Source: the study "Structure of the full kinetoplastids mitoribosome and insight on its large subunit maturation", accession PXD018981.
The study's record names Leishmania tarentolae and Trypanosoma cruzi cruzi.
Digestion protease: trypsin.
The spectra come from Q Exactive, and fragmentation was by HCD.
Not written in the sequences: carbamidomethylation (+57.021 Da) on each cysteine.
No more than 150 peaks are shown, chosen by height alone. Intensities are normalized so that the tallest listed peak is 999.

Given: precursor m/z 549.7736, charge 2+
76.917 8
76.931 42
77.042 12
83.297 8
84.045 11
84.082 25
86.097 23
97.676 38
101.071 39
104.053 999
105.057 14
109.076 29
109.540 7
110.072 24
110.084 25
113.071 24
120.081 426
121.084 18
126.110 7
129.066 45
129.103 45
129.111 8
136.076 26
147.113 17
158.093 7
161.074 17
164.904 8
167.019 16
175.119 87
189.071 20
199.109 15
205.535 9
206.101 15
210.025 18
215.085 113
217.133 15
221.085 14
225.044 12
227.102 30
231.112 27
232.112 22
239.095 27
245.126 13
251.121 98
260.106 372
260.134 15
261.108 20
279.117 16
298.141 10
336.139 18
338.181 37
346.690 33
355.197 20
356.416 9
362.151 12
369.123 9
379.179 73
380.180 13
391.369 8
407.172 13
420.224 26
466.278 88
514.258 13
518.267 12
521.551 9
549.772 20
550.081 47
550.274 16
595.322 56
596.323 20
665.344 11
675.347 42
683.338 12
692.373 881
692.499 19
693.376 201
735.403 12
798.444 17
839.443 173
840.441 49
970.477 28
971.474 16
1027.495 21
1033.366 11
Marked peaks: y(1) (175.119) | y(2) (338.181) | y(3) (466.278) | y(4) (595.322) | y(5) (692.373) | y(5) 2+ (346.690) | y(6) (839.443) | y(6) 2+ (420.224) | y(7) (970.477) | y(8) (1027.495) | y(8) 2+ (514.258) | b(2) (129.066) | b(3) (260.106) | b(4) (407.172) | y(1)-NH3 (158.093) | y(5)-NH3 (675.347) | a(2) (101.071) | a(3) (232.112) | a(4) (379.179) | p 2+ (549.772) | internal GM-CO (161.074) | internal GM (189.071) | internal PE-CO (199.109) | internal FP-CO (217.133) | internal PE (227.102) | internal FP (245.126) | internal MF-CO (251.121) | internal MF (279.117) | internal GMF (336.139) | internal PEK (355.197) | immonium E-H2O (84.045) | immonium K-NH3 (84.082) | immonium M (104.053) | immonium F (120.081) | immonium Y (136.076) | immonium M isotope (105.057) | immonium F isotope (121.084) | b(3) isotope (261.108) | a(4) isotope (380.180) | p 2+ isotope (550.274) | y(4) isotope (596.323) | y(5) isotope (693.376) | y(6) isotope (840.441) | y(7) isotope (971.474)
Best candidate: AGMFPEKYR (confident, 99%)
PTMs: none
Molecular formula: C50H75N13O13S
Matched intensity: 84%
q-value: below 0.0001
Source protein: Uncharacterized protein (LtaPh_0503500, A0A640K7X8)
Protein positions: 18-26
Measured neutral mass: 1097.533 Da
Residues the ladder does not order: none